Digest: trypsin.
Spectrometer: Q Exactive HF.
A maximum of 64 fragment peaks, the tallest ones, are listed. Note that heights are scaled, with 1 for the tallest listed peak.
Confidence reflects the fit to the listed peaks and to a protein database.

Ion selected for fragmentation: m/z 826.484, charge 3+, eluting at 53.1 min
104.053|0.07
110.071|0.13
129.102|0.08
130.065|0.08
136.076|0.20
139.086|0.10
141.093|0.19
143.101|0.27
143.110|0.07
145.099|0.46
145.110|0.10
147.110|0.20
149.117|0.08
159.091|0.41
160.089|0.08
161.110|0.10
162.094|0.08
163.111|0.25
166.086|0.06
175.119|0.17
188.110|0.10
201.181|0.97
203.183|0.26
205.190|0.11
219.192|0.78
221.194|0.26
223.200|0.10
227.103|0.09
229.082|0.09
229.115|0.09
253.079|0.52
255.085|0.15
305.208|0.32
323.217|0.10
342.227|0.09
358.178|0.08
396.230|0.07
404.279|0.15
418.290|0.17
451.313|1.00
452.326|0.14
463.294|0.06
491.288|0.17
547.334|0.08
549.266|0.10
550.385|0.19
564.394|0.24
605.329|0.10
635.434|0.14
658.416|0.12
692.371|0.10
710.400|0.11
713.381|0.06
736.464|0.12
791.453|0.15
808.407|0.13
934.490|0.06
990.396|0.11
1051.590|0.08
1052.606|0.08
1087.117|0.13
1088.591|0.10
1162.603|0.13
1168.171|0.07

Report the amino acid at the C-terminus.
Lysine, i.e. K.

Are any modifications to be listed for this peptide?
Yes, the peptide has an iTRAQ 8-plex tag on the N-terminus, an iTRAQ 8-plex tag on K8 and an iTRAQ 8-plex tag on K12.

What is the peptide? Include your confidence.
[iTRAQ8plex]-WNSIELDK[iTRAQ8plex]FWVK[iTRAQ8plex] (99%)

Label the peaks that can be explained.
159.091: immonium W, 451.313: y1, 463.294: a1, 491.288: b1, 550.385: y2, 605.329: b2, 658.416: y5++, 692.371: b3, 736.464: y3, 934.490: b5, 1162.603: b7